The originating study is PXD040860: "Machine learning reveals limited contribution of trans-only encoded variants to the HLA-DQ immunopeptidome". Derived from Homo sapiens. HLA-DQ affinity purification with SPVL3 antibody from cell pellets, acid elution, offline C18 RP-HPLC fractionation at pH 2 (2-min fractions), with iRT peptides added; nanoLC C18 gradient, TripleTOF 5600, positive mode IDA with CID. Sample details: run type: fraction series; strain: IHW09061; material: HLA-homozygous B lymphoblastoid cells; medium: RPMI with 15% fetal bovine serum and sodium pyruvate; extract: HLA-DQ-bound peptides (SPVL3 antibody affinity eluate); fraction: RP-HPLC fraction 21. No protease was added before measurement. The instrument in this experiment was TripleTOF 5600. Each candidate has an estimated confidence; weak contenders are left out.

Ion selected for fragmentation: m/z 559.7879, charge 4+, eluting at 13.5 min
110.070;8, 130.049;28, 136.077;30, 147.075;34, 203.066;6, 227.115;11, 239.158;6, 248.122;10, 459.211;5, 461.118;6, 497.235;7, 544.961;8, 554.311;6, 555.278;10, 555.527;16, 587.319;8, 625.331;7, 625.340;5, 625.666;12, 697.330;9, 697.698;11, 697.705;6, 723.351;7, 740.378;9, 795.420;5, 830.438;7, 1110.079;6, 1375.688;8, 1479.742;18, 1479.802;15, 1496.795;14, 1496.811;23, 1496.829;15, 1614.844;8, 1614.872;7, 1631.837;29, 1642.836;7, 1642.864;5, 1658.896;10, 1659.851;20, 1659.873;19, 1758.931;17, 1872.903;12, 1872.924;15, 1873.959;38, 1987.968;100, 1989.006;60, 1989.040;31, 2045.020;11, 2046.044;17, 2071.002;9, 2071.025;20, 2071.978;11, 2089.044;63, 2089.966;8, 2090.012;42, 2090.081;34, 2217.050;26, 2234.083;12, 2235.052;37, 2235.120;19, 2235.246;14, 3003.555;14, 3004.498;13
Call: SRPGRGEPRFISVGYVDDTQ (0.90)
Modified residues: none
Error: +8.6 ppm
Matched intensity: 40%
Backbone bonds with an ion: 8 of 19
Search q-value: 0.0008
Precursor neutral mass: 2235.122 Da
Residues the ladder does not order: S1-R5, G6-E7, P8-G14
Peak annotations:
130.049 y1-NH3
136.077 imm(Y)
147.075 y1
227.115 b2-NH3
248.122 y2
554.311 b5
555.278 parent-H2O^4
555.527 parent-NH3^4
625.331 b17^3
625.666 b17^3 iso1
697.330 b19^3
723.351 b7-NH3
740.378 b7
830.438 b15^2
1479.742 y13-NH3
1479.802 b14-NH3
1496.811 b14
1642.836 b15-NH3
1659.873 b15
1758.931 b16
1873.959 b17
1989.006 b18
2071.978 b19-H2O
2090.012 b19